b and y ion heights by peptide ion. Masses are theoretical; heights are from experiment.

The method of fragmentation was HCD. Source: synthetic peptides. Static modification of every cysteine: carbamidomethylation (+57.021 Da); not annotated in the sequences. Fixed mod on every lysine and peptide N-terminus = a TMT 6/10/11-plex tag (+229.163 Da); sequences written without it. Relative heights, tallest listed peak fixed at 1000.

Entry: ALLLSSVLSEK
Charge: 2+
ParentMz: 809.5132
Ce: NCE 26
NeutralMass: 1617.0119
mz_values: [301.2073,376.2757,414.2914,505.3183,527.3754,592.3503,640.4595,705.4344,727.4915,804.5028,814.5236,891.5349,913.5920,978.5669,1026.6760,1091.6510,1204.7350,1242.7506,1317.8191]
intensity_values: [400,1000,550,280,900,630,740,780,410,250,330,340,300,980,410,750,380,370,310]
ion: ["b1","y1","b2","y2","b3","y3","b4","y4","b5","y5","b6","y6","b7","y7","b8","y8","y9","b10","y10"]

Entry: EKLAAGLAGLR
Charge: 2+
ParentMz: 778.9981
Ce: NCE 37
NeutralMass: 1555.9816
mz_values: [175.1190,288.2030,345.2245,359.2128,416.2616,486.3181,514.8289,529.3456,571.3709,586.3671,599.8953,606.8895,635.4002,657.4042,691.9422,716.4707,728.4413,829.5547,841.5254,900.5919,971.6290,1028.6505,1141.7345,1198.7833,1212.7716,1269.7931,1382.8772]
intensity_values: [1000,40,90,270,140,100,480,40,480,170,530,630,880,210,450,280,420,240,290,240,220,210,240,330,220,350,550]
ion: ["y1","y2","y3","b1","y4","b5++","b6++","y5","b7++","y6","y10++","b8++","b9++","y7","b10++","b2","y8","b3","y9","b4","b5","b6","b7","y10","b8","b9","b10"]

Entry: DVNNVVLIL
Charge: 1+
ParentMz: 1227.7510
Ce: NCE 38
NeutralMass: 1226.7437
mz_values: [345.1971,444.2656,558.3085,672.3514,771.4199,870.4882,983.5723]
intensity_values: [420,180,300,1000,690,440,140]
ion: ["b1","b2","b3","b4","b5","b6","b7"]

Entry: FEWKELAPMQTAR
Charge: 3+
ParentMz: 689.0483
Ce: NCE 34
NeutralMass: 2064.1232
mz_values: [159.0923,175.1190,246.1561,347.2037,352.1814,377.2386,475.2623,506.2812,525.3129,589.8342,606.3028,646.3762,681.8947,687.3923,692.3605,703.3556,730.4211,774.3927,780.4319,795.9413,844.9532,859.9706,887.4767,910.4945,946.0131,1016.5193]
intensity_values: [10,350,40,30,40,130,30,220,150,480,20,500,1000,140,60,390,70,190,260,180,150,120,120,60,140,90]
ion: ["immonium W","y1","y2","y3","y6++","b1","y4","b2","b4++","b5++","y5","b6++","b7++","y10++","b3","y6","b8++","y7","y11++","b9++","y12++","b10++","y8","b11++","b12++","y9"]

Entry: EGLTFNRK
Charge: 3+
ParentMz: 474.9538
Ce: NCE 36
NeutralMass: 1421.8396
mz_values: [266.6920,359.2128,376.2757,416.2343,524.2928,529.3184,532.8243,630.3660,777.4344,891.4774]
intensity_values: [83,333,1000,417,250,833,667,917,250,167]
ion: ["y2++","b1","y1","b2","b7++","b3","y7++","b4","b5","b6"]

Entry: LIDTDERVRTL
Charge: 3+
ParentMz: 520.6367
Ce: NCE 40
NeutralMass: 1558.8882
mz_values: [132.1019,233.1496,322.7137,343.2543,387.2350,389.2507,444.7485,456.3383,488.3191,495.2724,536.7955,552.7858,571.3653,586.3297,609.3279,672.4130,787.4399,916.4825]
intensity_values: [60,40,110,310,1000,50,10,200,110,180,40,40,500,20,30,50,380,10]
ion: ["y1","y2","y5++","b1","y6++","y3","y7++","b2","y4","y8++","b7++","y9++","b3","b8++","y10++","b4","b5","b6"]

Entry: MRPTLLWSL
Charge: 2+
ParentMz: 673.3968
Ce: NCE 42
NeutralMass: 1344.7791
mz_values: [132.1019,219.1339,358.2097,361.2107,414.7518,471.2938,517.3118,564.3335,607.8495,715.4122,828.4963,829.4818,941.5804]
intensity_values: [500,600,290,160,740,1000,330,400,290,230,690,250,790]
ion: ["y1","y2","b4++","b1","b5++","b6++","b2","b7++","b8++","b4","b5","y7","b6"]

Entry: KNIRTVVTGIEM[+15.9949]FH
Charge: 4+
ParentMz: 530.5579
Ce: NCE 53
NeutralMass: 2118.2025
mz_values: [156.0768,294.2177,303.1452,324.2236,351.2392,357.9062,390.9290,407.7812,423.9518,457.6343,476.6415,485.8317,514.3362,536.3556,585.8898,587.4281,635.4240,685.9478,701.4710,714.4586,814.5551]
intensity_values: [1000,40,60,30,90,30,10,50,10,10,20,40,70,30,60,30,40,30,30,70,20]
ion: ["y1","b1++","y2","b4+++","b2++","b5+++","b6+++","b3++","b7+++","b8+++","b9+++","b4++","b10+++","b5++","b6++","b1","b7++","b8++","b2","b9++","b3"]

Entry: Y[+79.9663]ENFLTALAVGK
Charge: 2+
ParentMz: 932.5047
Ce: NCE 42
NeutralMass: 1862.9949
mz_values: [376.2757,433.2972,473.1999,532.3656,602.2424,603.4027,716.2854,716.4868,787.5239,863.3538,888.5716,976.4379,1001.6556,1077.4856,1148.5227,1261.6067,1332.6438]
intensity_values: [350,1000,500,430,310,430,610,190,150,430,140,230,40,60,70,70,40]
ion: ["y1","y2","b1","y3","b2","y4","b3","y5","y6","b4","y7","b5","y8","b6","b7","b8","b9"]

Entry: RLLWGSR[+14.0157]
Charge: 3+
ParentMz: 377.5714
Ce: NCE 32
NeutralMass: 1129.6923
mz_values: [189.1346,193.6393,250.1813,260.1373,276.1666,306.7234,333.1881,386.2713,399.7630,428.2737,471.7898,519.2674,612.4395,632.3515,745.4355]
intensity_values: [280,280,50,40,70,50,1000,70,40,110,100,810,30,160,90]
ion: ["y1","b1++","b2++","y4++","y2","b3++","y3","b1","b4++","b5++","b6++","y4","b3","y5","y6"]